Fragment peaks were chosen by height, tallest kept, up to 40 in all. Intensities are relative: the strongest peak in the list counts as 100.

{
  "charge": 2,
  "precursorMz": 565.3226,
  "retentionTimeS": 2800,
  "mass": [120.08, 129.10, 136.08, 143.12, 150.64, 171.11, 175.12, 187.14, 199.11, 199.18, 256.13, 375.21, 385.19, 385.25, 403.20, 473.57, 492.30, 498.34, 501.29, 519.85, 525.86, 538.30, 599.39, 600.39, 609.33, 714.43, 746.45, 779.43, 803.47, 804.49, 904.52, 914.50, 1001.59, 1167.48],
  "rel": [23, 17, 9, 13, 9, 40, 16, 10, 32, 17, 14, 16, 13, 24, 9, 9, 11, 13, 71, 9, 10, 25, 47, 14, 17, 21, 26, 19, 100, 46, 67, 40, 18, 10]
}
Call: GAPTGFTLPIR
Certainty: secure
Molecular formula: C52H84N14O14 | Calculated mass: 1128.6291 Da | Precursor error: +1.3 ppm | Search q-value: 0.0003 | From protein: formate--tetrahydrofolate ligase (CELE_K07E3.4, Q21284)
Peaks accounted for:
120.08	Imm-F
171.11	int. PT-28
175.12	y1
199.11	int. PT
256.13	int. PTG
385.25	y3
403.20	int. PTGF
498.34	y4
501.29	y9(2+)
599.39	y5
746.45	y6
803.47	y7
904.52	y8

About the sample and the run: Sample origin: Caenorhabditis elegans. Protease: trypsin. MS2 spectra: HCD, acquired on Orbitrap Exploris 480.